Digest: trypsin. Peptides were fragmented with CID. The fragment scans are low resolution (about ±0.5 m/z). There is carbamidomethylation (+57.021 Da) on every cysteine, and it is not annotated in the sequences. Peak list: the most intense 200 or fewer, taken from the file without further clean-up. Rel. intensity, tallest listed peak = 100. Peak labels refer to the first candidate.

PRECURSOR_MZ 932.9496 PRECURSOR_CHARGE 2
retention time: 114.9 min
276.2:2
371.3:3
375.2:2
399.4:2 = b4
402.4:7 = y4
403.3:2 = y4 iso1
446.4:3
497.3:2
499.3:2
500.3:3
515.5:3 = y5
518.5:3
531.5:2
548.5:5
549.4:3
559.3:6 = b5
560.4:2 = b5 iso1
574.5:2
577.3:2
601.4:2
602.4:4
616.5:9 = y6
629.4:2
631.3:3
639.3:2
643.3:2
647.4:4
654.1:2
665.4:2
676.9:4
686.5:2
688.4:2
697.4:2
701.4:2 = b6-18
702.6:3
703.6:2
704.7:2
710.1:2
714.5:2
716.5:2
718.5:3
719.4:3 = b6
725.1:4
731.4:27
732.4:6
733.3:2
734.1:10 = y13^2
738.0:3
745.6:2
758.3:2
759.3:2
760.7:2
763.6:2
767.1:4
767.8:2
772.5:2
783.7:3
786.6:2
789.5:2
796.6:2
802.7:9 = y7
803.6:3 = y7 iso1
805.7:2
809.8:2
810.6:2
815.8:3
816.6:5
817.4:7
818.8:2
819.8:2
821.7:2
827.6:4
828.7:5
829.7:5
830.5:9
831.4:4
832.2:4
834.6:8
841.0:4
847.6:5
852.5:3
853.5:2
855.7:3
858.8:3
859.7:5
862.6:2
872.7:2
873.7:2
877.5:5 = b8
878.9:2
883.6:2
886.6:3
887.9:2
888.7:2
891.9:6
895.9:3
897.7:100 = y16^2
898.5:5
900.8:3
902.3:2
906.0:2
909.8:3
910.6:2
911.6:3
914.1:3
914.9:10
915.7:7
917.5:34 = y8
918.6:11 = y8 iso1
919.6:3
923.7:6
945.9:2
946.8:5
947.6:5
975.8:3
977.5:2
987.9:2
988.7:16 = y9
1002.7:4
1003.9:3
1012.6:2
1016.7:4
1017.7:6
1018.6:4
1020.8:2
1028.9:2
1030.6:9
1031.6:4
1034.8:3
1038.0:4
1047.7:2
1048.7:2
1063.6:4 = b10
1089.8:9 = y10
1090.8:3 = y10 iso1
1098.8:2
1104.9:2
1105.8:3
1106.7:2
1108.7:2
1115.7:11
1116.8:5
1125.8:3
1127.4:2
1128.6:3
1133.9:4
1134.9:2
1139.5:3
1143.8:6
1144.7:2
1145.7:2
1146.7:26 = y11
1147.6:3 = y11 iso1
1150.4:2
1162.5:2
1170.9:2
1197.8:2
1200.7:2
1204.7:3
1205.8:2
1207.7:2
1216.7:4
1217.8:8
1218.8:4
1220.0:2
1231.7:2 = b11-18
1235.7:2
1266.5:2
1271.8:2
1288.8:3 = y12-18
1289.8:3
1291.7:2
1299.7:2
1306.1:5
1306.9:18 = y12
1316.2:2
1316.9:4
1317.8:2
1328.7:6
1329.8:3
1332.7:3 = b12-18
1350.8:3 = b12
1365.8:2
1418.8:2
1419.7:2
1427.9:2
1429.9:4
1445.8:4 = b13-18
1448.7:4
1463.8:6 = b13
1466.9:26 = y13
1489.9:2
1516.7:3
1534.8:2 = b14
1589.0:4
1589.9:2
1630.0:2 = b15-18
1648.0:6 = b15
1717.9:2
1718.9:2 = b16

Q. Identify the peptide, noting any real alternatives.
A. ALDVCCGTADWTIALAK
Probability correct: 0.99

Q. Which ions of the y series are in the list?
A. y4, y5, y6, y7, y8, y9, y10, y11, y12, y13 and y16.

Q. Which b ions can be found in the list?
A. b4, b5, b6, b8, b10, b12, b13, b14, b15 and b16.

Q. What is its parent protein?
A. Demethylmenaquinone methyltransferase (menG, P31113), residues 51 to 67.

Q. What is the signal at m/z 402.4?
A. Identity of m/z 402.4: y4 - the last 4 residues (ALAK), charge 1+.